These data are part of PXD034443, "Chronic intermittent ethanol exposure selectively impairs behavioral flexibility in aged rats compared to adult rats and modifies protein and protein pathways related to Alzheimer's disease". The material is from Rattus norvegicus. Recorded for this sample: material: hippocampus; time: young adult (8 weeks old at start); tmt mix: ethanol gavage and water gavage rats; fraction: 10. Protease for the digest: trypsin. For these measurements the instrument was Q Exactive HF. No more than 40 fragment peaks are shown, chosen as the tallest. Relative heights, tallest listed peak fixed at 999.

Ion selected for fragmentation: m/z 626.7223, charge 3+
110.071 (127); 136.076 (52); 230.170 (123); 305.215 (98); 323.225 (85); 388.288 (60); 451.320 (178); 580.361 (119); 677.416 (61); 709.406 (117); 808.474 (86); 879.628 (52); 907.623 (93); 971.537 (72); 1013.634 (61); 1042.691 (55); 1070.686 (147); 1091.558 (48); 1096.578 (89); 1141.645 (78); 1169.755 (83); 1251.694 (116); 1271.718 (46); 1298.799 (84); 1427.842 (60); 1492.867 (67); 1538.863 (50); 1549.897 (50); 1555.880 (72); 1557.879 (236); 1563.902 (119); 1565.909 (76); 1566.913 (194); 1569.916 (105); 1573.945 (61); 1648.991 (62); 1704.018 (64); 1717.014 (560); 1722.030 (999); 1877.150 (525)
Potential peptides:
1. [TMTpro]-K[TMTpro]GLYVEEK[TMTpro]: 0.99
Elemental formula: C68[13C]21H147N13[15N]6O23
Monoisotopic mass: 1877.1444 Da
Share of listed intensity explained: 25%
Bond coverage: 6 of 7
From protein: Elongation factor-like GTPase 1 (Efl1, A6JCK4)
Residues: 1105-1112
Protein's organism: Rattus norvegicus
Annotation: 136.076 -> immonium Y; 305.215 -> intact tag; 451.320 -> y1; 580.361 -> y2; 709.406 -> y3; 808.474 -> y4; 879.628 -> a3; 907.623 -> b3; 971.537 -> y5; 1042.691 -> a4; 1070.686 -> b4; 1141.645 -> y7; 1169.755 -> b5; 1298.799 -> b6; 1427.842 -> b7